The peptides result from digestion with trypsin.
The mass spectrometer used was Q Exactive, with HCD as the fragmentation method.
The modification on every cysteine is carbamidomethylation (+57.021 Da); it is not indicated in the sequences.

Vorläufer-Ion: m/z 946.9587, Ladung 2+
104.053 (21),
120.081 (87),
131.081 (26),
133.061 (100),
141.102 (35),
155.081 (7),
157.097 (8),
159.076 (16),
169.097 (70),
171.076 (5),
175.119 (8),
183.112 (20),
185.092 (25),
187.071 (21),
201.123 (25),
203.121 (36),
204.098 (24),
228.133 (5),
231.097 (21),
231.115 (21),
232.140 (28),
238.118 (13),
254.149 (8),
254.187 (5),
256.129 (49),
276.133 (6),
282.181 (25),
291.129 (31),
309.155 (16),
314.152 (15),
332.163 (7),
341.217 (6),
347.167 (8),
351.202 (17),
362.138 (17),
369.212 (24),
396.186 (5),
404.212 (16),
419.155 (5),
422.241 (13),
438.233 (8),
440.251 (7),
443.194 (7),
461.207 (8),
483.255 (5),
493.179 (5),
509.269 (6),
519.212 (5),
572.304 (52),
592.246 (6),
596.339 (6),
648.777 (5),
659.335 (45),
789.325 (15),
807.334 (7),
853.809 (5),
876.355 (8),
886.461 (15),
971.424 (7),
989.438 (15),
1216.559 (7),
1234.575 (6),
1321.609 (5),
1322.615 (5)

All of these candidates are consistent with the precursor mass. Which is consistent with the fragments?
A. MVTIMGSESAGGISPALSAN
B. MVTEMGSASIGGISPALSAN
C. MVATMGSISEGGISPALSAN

(B)
Matched fragment ions of the b and y series: 11 for A, 14 for B and 10 for C.

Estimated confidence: almost certain
Matched peaks: 133.061 y_1, 169.097 int. PA, 572.304 y_6, 256.129 int. SPA, 659.335 y_7, 203.121 a_2, 141.102 int. PA-CO, 291.129 y_3, 131.081 int. SA-CO, 185.092 int. SP, 282.181 int. PAL, 201.123 int. VT, 204.098 y_2, 369.212 int. ISPA, 231.115 b_2, 231.097 int. TE, 187.071 y_2-NH3, 104.053 M immonium, 183.112 int. VT-H2O, 362.138 int. TEM, 159.076 int. SA, 404.212 y_4, 886.461 y_10, 989.438 b_10-H2O, 789.325 b_8-H2O, 314.152 b_3-H2O, 238.118 int. SPA-H2O, 876.355 b_9-H2O, 157.097 int. SP-CO, 461.207 b_4, 807.334 b_8, 1216.559 b_13-H2O, 332.163 b_3, 440.251 int. PALSA, 443.194 b_4-H2O, 592.246 b_5, 341.217 int. IGGI, 1234.575 b_13, 228.133 int. IGG, 1322.615 b_14 iso1, 1321.609 b_14